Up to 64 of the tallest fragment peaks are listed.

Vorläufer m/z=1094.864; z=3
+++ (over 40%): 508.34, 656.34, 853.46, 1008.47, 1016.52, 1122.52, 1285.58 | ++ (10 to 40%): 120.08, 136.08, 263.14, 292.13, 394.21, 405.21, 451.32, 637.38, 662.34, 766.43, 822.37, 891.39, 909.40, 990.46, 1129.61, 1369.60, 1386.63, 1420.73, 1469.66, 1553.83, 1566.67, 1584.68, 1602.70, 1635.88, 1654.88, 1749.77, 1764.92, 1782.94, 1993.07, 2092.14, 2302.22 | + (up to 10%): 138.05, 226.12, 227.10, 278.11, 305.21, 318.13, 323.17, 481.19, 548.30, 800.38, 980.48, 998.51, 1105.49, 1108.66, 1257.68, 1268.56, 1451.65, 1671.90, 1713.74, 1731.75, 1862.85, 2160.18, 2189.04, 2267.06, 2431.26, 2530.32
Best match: [TMTpro]-NENC[Carbamidomethyl]SVNYTTDFIYQLYSEEGK[TMTpro], 99%
Theoretical neutral mass: 3281.5684 Da
Share of listed intensity explained: 75%
Cleavages seen: 18 of 21
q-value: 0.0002
Protein's organism: Rattus norvegicus
Neutral mass: 3281.570 Da
Order not fixed by the main ion series: N1-E2, T10-D11, Y14-Q15
Peak labels: 120.08 is F immonium; 136.08 is Y immonium; 278.11 is NY internal; 292.13 is YQ internal; 305.21 is intact tag; 318.13 is TTD internal; 405.21 is IYQ internal; 451.32 is y_1; 481.19 is YTTD internal; 508.34 is y_2; 548.30 is b_2; 637.38 is y_3; 662.34 is b_3; 766.43 is y_4; 822.37 is b_4; 853.46 is y_5; 891.39 is b_5-H2O; 909.40 is b_5; 980.48 is a_6; 990.46 is b_6-H2O; 998.51 is y_6-H2O; 1008.47 is b_6; 1016.52 is y_6; 1105.49 is b_7-NH3; 1122.52 is b_7; 1129.61 is y_7; 1268.56 is b_8-NH3; 1285.58 is b_8; 1369.60 is b_9-NH3; 1386.63 is b_9; 1420.73 is y_9; 1469.66 is b_10-H2O; 1584.68 is b_11-H2O; 1602.70 is b_11; 1731.75 is b_12-H2O; 1749.77 is b_12; 1862.85 is b_13; 2267.06 is b_16

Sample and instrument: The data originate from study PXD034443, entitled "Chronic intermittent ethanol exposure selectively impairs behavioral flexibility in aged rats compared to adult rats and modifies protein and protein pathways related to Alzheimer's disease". The sample comes from Rattus norvegicus. Conditions of this sample: material: hippocampus; time: aged (70 weeks old at start); tmt mix: ethanol gavage and water gavage rats; fraction: 23. Protein cleavage by trypsin. For these measurements the instrument was Q Exactive HF.